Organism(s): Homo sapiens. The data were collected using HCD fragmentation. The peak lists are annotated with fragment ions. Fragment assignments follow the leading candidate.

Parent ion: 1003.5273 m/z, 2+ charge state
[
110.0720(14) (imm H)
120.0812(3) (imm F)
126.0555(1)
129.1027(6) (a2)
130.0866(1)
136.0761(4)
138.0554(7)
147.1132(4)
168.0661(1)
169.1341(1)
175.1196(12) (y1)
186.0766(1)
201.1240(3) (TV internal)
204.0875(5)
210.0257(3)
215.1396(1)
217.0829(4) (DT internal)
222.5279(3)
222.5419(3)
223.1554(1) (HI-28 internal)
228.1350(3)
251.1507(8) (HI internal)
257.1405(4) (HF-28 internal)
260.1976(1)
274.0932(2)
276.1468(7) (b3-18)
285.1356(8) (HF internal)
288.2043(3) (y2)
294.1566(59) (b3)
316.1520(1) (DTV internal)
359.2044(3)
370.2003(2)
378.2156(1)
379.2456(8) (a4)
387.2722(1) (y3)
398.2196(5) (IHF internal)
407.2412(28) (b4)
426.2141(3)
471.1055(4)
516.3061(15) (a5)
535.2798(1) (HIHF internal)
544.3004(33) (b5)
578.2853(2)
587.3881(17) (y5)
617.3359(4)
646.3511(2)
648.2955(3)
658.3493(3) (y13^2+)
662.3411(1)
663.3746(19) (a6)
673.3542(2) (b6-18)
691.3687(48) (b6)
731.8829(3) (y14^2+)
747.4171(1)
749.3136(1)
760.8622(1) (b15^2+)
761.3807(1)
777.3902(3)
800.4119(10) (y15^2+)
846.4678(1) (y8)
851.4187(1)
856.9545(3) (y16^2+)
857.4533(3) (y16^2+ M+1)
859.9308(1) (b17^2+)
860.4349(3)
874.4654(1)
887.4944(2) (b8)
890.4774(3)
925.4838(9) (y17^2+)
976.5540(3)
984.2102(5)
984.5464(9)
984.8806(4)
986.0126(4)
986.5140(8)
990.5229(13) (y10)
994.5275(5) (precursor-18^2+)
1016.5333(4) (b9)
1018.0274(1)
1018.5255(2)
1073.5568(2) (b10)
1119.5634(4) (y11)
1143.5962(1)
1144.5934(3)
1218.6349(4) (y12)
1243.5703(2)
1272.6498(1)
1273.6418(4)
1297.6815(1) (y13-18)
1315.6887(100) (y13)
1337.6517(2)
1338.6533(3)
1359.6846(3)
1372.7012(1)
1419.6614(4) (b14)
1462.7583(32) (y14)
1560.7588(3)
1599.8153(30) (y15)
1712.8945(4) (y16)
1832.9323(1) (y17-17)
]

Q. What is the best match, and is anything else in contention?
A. GVHIHFPVEGSGSDTVVIR
Confidence: 99%
Also possible: -

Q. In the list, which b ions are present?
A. b3, b4, b5, b6, b8, b9, b10, b14, b15 and b17.